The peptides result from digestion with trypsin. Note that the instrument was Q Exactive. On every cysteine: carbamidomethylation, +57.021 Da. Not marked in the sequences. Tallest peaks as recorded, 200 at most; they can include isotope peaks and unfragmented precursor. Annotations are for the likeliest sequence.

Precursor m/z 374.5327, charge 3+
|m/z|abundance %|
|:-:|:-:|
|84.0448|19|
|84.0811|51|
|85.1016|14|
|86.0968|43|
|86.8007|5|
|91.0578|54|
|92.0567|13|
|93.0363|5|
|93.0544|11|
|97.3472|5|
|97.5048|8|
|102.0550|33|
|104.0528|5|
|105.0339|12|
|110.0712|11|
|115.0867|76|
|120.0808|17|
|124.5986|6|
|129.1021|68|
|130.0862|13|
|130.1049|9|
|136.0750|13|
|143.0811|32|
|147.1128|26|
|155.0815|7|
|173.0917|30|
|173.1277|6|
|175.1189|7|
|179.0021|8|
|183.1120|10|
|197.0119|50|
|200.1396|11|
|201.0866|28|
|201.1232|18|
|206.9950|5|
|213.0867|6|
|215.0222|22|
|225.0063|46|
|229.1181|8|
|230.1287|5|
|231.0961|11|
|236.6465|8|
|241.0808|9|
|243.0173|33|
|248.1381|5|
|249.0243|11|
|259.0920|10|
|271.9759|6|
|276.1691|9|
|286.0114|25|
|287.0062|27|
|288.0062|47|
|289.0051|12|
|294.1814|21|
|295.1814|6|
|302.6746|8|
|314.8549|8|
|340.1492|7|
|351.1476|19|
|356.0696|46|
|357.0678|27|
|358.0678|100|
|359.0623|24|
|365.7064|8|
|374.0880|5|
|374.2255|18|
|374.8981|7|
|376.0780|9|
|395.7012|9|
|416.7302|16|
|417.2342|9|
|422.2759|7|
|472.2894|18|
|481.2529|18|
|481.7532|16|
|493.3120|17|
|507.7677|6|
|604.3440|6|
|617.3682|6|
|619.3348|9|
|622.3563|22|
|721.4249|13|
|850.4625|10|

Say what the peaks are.
147.1128 = y1 +K, 294.1814 = y2 +F, 422.2759 = y3 +K, 493.3120 = y4 +A, 622.3563 = y5 +E, 721.4249 = y6 +V, 850.4625 = y7 +E, 143.0811 = b2 +AA, 129.1021 = y1-H2O, 130.0862 = y1-NH3, 276.1691 = y2-H2O, 604.3440 = y5-H2O, 302.6746 = y5-H2O 2+, 416.7302 = y7-H2O 2+, 481.2529 = y8-H2O 2+, 115.0867 = a2, 84.0448 = E-H2O immonium, 84.0811 = K-NH3 immonium, 102.0550 = E immonium, 120.0808 = F immonium, 130.1049 = y1-H2O isotope, 417.2342 = y7-H2O 2+ isotope, 481.7532 = y8-H2O 2+ isotope

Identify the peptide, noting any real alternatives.
AAEEVEAKFK [99%]

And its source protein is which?
MICOS complex subunit MIC19 (CHCHD3, Q9NX63, Homo sapiens), residues 166 to 175 (not unique: other genes encoding it, 1).